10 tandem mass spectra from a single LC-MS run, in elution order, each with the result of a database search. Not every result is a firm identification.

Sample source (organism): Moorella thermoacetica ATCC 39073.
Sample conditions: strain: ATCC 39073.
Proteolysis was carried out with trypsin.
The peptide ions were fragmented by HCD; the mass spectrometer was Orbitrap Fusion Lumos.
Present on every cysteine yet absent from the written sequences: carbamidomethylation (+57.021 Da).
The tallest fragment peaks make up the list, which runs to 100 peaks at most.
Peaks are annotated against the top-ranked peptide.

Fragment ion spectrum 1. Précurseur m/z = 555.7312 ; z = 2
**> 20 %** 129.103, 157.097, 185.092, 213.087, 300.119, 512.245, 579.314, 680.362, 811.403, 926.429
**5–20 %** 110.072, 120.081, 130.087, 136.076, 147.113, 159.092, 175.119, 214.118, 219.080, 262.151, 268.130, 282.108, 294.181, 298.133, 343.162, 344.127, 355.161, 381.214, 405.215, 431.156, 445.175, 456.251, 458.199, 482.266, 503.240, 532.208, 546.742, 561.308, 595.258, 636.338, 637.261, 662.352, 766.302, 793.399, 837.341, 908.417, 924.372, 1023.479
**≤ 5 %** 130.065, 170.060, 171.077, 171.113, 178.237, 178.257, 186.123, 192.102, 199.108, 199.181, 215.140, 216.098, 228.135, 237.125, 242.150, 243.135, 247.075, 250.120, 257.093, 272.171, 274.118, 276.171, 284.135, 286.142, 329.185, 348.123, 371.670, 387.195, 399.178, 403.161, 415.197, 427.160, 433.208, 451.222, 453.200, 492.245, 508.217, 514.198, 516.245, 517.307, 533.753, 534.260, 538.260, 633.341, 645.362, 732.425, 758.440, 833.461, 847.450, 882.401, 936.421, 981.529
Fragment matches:
m/z 175.119: y1
m/z 262.151: y2
m/z 508.217: y4
m/z 637.261: y5
m/z 766.302: y6
m/z 837.341: y7
m/z 924.372: y8
m/z 274.118: b2
m/z 159.092: immonium W
What it could be:
1. WSAEEMDSR (0.90)

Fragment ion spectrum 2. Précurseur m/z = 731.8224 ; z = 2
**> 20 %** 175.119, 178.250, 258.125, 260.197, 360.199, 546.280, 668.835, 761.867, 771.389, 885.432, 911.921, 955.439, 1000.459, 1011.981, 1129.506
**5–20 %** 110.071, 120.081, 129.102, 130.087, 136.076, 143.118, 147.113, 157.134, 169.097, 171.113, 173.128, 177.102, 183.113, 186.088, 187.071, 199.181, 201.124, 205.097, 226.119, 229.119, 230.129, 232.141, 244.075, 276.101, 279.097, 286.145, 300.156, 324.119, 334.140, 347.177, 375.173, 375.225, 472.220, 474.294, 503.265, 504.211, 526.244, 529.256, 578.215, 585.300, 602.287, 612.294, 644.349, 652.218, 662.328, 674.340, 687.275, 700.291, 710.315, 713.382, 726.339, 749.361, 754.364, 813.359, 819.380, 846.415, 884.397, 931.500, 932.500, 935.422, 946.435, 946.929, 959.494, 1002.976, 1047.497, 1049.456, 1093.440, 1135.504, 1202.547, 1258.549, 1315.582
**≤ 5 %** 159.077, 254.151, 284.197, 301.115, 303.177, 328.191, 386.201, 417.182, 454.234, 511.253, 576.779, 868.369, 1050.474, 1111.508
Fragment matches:
m/z 175.119: y1
m/z 303.177: y2
m/z 360.199: y3
m/z 546.280: y4
m/z 674.340: y5
m/z 771.389: y6
m/z 386.201: y6++
m/z 885.432: y7
m/z 1000.459: y8
m/z 1129.506: y9
m/z 1258.549: y10
m/z 1315.582: y11
m/z 205.097: b2
m/z 334.140: b3
m/z 578.215: b5
m/z 529.256: y4-NH3
m/z 754.364: y6-NH3
m/z 1111.508: y9-H2O
m/z 177.102: a2
m/z 526.244: internal-NPQW
m/z 120.081: immonium F
What it could be:
1. FGEEDNPQWGQR (0.99)

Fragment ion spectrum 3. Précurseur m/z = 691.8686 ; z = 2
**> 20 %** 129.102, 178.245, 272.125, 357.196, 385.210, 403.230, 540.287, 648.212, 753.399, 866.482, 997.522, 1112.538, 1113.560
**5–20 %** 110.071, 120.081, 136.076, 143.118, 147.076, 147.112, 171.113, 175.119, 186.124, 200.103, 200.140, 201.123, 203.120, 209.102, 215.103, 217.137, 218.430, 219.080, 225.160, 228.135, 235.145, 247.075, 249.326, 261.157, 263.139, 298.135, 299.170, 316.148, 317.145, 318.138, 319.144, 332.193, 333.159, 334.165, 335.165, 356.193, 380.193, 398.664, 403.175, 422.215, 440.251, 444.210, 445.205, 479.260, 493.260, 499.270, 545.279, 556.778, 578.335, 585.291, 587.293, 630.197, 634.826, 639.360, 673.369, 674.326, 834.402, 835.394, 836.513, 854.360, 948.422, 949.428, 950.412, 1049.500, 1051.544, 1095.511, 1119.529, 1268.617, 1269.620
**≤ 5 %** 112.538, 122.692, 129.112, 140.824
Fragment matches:
m/z 147.112: y1
m/z 261.157: y3
m/z 332.193: y4
m/z 403.230: y5
m/z 540.287: y6
m/z 639.360: y7
m/z 753.399: y8
m/z 866.482: y9
m/z 997.522: y10
m/z 499.270: y10++
m/z 1112.538: y11
m/z 556.778: y11++
m/z 634.826: y13++
m/z 171.113: b2
m/z 385.210: b4
m/z 129.102: y1-H2O
m/z 186.124: y2-H2O
m/z 1095.511: y11-NH3
m/z 143.118: a2
m/z 200.103: internal-AAG
m/z 272.125: internal-GVD
m/z 422.215: internal-NVHA
m/z 110.071: immonium H
What it could be:
1. LGVDMLNVHAAGGK at M+1 (0.99)

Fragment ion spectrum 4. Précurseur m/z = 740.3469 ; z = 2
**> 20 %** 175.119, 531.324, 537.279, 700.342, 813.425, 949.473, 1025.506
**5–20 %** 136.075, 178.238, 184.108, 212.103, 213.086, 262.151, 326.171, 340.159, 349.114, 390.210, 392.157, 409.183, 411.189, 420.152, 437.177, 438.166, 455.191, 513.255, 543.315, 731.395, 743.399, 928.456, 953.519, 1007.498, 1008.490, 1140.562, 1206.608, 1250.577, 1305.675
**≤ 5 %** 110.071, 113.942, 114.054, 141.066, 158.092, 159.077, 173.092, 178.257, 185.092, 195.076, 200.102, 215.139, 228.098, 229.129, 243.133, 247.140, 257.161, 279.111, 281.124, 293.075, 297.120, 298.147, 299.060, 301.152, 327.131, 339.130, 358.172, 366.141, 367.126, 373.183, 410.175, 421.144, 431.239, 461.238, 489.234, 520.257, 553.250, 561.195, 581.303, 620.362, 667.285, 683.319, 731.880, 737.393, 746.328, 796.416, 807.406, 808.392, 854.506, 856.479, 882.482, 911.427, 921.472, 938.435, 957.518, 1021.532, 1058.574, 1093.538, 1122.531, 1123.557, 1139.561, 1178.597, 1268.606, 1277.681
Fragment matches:
m/z 175.119: y1
m/z 262.151: y2
m/z 390.210: y3
m/z 537.279: y4
m/z 700.342: y5
m/z 813.425: y6
m/z 928.456: y7
m/z 1025.506: y8
m/z 513.255: y8++
m/z 1122.531: y9
m/z 1250.577: y10
m/z 159.077: b2
m/z 358.172: b4
m/z 455.191: b5
m/z 158.092: y1-NH3
m/z 373.183: y3-NH3
m/z 520.257: y4-NH3
m/z 683.319: y5-NH3
m/z 911.427: y7-NH3
m/z 1007.498: y8-H2O
m/z 1008.490: y8-NH3
m/z 553.250: y9-NH3++
m/z 141.066: b2-H2O
m/z 212.103: b3-H2O
m/z 340.159: b4-H2O
m/z 437.177: b5-H2O
m/z 438.166: b5-NH3
m/z 173.092: internal-TA
m/z 185.092: internal-PD-CO
m/z 195.076: internal-N(-17.03)P
m/z 200.102: internal-AQ
m/z 213.086: internal-PD
m/z 297.120: internal-AQN(-17.03)
m/z 301.152: internal-TAQ
m/z 326.171: internal-PDI
m/z 489.234: internal-PDIY
m/z 136.075: immonium Y
What it could be:
1. GTAQN(-17.03)PDIYFQSR (0.70)

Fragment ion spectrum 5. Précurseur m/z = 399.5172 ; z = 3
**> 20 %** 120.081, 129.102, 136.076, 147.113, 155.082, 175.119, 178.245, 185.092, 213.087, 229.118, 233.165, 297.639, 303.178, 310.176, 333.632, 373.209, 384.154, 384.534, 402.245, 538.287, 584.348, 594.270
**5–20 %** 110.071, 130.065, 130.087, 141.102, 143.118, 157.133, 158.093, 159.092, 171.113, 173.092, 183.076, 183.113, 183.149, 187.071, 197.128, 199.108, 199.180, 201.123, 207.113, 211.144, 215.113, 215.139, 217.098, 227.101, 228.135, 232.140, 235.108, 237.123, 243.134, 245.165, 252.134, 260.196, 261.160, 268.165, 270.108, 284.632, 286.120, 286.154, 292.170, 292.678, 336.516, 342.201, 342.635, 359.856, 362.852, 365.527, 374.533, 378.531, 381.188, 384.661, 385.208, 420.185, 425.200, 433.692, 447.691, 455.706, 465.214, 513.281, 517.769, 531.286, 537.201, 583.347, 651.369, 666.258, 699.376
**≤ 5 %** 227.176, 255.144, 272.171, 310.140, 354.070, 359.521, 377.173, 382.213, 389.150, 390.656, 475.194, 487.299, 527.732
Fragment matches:
m/z 175.119: y1
m/z 232.140: y2
m/z 303.178: y3
m/z 402.245: y4
m/z 531.286: y5
m/z 342.635: y6++
m/z 527.732: y9++
m/z 513.281: b5
m/z 666.258: b6
m/z 158.093: y1-NH3
m/z 215.113: y2-NH3
m/z 286.154: y3-NH3
m/z 333.632: y6-H2O++
m/z 228.135: internal-VAG
m/z 159.092: immonium W
What it could be:
1. AAALWDEVAGR + a calcium ion in place of two protons (+37.947 Da) (site open) (0.90)

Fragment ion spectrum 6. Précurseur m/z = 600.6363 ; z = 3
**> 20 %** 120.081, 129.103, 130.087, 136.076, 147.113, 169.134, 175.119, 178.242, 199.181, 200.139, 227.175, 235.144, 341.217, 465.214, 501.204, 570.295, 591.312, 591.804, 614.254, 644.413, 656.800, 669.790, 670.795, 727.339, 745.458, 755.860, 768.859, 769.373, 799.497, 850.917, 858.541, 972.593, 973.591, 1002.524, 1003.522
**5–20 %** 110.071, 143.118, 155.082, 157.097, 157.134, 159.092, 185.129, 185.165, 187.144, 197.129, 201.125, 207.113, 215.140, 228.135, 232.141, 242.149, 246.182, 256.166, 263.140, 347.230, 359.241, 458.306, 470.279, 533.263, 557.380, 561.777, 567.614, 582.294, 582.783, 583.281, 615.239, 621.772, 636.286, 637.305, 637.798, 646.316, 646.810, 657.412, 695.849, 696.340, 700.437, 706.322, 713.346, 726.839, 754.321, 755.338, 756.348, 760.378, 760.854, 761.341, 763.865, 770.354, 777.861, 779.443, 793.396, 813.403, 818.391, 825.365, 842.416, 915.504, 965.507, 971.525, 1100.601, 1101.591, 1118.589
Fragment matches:
m/z 147.113: y1
m/z 246.182: y2
m/z 347.230: y3
m/z 799.497: y7
m/z 646.316: y13++
m/z 695.849: y14++
m/z 850.917: y16++
m/z 567.614: y16+++
m/z 263.140: b2
m/z 129.103: y1-H2O
m/z 130.087: y1-NH3
m/z 637.305: y13-H2O++
m/z 637.798: y13-NH3++
m/z 760.378: y15-H2O++
m/z 235.144: a2
m/z 228.135: internal-VGA
m/z 120.081: immonium F
m/z 136.076: immonium Y
What it could be:
1. VYFVGAGPGDPELITVK, carrying a calcium ion in place of two protons (+37.947 Da) at an undetermined site (0.75)

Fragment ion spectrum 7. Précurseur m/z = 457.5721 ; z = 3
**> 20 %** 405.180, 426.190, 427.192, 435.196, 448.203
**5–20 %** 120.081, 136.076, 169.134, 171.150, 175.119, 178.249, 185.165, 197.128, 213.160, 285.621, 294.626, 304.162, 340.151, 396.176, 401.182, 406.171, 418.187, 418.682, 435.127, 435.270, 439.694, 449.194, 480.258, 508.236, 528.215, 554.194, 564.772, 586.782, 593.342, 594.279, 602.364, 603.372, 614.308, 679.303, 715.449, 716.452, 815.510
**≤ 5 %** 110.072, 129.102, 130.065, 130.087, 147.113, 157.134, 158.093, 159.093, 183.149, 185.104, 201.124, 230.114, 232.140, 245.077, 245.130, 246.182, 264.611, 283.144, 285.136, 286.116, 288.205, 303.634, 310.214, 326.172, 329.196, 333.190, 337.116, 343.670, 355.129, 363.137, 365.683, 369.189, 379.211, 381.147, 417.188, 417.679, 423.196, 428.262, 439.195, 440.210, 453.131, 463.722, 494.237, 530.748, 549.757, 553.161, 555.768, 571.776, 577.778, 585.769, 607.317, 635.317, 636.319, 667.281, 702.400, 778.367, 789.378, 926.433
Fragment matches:
m/z 175.119: y1
m/z 232.140: y2
m/z 333.190: y3
m/z 480.258: y4
m/z 593.342: y5
m/z 423.196: y7++
m/z 586.782: y10++
m/z 636.319: y11++
m/z 679.303: b6
m/z 778.367: b7
m/z 158.093: y1-NH3
m/z 577.778: y10-H2O++
m/z 171.150: a2
m/z 120.081: immonium F
What it could be:
1. VVLVDDVLFTGR with a calcium ion in place of two protons (+37.947 Da); the site is not settled (0.40)

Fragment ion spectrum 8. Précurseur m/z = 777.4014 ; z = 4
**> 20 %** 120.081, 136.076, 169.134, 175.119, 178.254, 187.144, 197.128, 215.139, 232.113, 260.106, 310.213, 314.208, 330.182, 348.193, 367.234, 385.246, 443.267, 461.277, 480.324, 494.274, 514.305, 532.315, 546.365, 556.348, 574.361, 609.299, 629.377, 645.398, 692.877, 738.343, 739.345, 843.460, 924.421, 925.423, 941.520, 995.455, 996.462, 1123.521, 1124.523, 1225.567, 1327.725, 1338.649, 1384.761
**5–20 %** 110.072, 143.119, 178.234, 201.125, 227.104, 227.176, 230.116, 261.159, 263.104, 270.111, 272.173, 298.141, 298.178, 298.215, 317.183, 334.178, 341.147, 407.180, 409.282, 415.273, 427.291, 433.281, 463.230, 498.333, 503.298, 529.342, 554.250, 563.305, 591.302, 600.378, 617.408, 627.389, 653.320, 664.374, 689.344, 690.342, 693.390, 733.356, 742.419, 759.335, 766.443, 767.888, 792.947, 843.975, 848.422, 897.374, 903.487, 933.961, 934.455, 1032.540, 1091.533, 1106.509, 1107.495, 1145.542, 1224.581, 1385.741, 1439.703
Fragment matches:
m/z 175.119: y1
m/z 272.173: y2
m/z 532.315: y4
m/z 629.377: y5
m/z 766.443: y6
m/z 903.487: y7
m/z 1032.540: y8
m/z 1327.725: y11
m/z 664.374: y11++
m/z 1384.761: y12
m/z 692.877: y12++
m/z 742.419: y13++
m/z 792.947: y14++
m/z 843.460: y15++
m/z 941.520: y17++
m/z 260.106: b2
m/z 407.180: b3
m/z 554.250: b4
m/z 653.320: b5
m/z 897.374: b7
m/z 996.462: b8
m/z 1225.567: b11
m/z 232.113: a2
m/z 230.116: internal-TGA
m/z 298.178: internal-PVT
m/z 110.072: immonium H
m/z 120.081: immonium F
What it could be:
1. CVFFVEDVTGAPVTTVGPVVEHHPLFPR (0.99)

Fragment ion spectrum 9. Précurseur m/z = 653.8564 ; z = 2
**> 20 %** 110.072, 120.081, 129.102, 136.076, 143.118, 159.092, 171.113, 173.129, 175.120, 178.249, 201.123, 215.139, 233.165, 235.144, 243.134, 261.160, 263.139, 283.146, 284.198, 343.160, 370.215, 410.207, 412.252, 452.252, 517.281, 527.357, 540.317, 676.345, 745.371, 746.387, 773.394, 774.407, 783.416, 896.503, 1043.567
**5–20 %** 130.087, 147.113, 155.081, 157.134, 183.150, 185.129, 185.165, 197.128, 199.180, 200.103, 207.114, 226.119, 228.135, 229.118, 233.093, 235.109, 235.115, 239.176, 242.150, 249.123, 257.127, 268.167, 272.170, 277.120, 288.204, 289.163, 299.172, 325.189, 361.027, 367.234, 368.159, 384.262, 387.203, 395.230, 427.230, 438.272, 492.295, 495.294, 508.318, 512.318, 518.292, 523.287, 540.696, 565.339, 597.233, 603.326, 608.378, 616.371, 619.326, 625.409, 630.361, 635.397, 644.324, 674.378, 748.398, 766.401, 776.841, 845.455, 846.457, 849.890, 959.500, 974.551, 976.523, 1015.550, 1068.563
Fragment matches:
m/z 175.120: y1
m/z 492.295: y4
m/z 783.416: y6
m/z 896.503: y7
m/z 1043.567: y8
m/z 263.139: b2
m/z 410.207: b3
m/z 523.287: b4
m/z 235.144: a2
m/z 495.294: a4
m/z 120.081: immonium F
m/z 136.076: immonium Y
What it could be:
1. YVFIQYFAVR at M+1 (0.98)

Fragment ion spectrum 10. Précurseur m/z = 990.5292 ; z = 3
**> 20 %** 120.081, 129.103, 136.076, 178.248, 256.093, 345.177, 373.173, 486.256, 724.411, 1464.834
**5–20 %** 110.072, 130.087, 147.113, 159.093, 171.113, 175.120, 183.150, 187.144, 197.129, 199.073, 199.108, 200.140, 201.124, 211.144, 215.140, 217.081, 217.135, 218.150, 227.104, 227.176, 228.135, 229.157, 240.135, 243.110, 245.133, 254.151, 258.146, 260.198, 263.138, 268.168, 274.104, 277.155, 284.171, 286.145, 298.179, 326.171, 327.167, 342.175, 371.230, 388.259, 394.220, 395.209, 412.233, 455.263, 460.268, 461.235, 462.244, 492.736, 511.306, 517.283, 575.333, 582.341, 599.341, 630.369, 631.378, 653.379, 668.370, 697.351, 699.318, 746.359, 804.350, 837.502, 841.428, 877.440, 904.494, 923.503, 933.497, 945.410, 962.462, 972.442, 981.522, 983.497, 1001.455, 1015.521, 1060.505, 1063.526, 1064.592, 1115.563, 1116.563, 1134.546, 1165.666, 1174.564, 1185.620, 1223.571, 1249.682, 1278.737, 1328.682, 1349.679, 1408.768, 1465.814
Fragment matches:
m/z 147.113: y1
m/z 284.171: y2
m/z 412.233: y3
m/z 511.306: y4
m/z 582.341: y5
m/z 653.379: y6
m/z 724.411: y7
m/z 837.502: y8
m/z 1165.666: y11
m/z 1278.737: y12
m/z 1464.834: y14
m/z 933.497: y19++
m/z 1064.592: y21++
m/z 1185.620: y24++
m/z 217.081: b2
m/z 274.104: b3
m/z 373.173: b4
m/z 486.256: b5
m/z 599.341: b6
m/z 841.428: b9
m/z 129.103: y1-H2O
m/z 130.087: y1-NH3
m/z 394.220: y3-H2O
m/z 395.209: y3-NH3
m/z 631.378: y12-NH3++
m/z 199.073: b2-H2O
m/z 256.093: b3-H2O
m/z 345.177: a4
m/z 228.135: internal-LGG
m/z 240.135: internal-TGV-H2O
m/z 243.110: internal-GGQ
m/z 258.146: internal-TGV
m/z 342.175: internal-GGQV
m/z 371.230: internal-TGVI
m/z 110.072: immonium H
m/z 136.076: immonium Y
What it could be:
1. DTGVILGGQVYGGTSVGELTNLLAAAVQHK at M+1 (0.98)